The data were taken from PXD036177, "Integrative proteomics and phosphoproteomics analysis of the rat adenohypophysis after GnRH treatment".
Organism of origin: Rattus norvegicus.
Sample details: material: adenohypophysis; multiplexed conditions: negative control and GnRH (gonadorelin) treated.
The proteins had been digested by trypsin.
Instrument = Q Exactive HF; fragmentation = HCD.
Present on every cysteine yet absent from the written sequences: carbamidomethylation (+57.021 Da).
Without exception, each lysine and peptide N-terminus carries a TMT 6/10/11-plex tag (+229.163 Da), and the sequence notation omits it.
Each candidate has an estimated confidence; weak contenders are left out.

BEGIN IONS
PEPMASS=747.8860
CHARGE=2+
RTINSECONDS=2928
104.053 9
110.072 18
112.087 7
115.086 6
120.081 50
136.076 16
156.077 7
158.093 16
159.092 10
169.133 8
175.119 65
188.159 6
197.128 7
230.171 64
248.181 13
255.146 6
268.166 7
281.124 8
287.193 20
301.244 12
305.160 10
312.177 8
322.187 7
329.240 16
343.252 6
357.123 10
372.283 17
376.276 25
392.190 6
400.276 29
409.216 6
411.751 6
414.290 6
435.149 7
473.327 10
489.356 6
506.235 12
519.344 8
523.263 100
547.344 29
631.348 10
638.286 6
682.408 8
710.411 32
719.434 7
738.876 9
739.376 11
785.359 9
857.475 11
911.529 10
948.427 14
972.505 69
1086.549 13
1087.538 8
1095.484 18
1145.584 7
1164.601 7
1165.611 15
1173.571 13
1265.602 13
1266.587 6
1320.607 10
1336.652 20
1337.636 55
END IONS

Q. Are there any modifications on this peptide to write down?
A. No modifications to list.

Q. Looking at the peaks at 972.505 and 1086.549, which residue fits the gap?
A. The spacing comes out at 114.044. That corresponds to asparagine (N), residue mass 114.043.

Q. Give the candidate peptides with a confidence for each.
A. GLFYFDNSFR (confident, 99%)

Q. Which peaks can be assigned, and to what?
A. {"112.087": "R-NH3 immonium", "120.081": "F immonium", "136.076": "Y immonium", "158.093": "y1-NH3", "175.119": "y1", "230.171": "cleaved tag", "287.193": "b1", "305.160": "y2-NH3", "322.187": "y2", "372.283": "a2", "392.190": "y3-NH3", "400.276": "b2", "409.216": "y3", "506.235": "y4-NH3", "519.344": "a3", "523.263": "y4", "547.344": "b3", "638.286": "y5", "682.408": "a4", "710.411": "b4", "738.876": "precursor-H2O^2", "739.376": "precursor-NH3^2", "785.359": "y6", "857.475": "b5", "948.427": "y7", "972.505": "b6", "1086.549": "b7", "1095.484": "y8", "1145.584": "a8", "1173.571": "b8"}

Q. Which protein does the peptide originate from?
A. U5 small nuclear ribonucleoprotein 200 kDa helicase (Snrnp200, F1LNJ2), residues 672 to 681 (shared; other genes: 1).

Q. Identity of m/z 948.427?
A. The m/z 948.427 peak is y7, meaning the last 7 residues (YFDNSFR), charge 1+.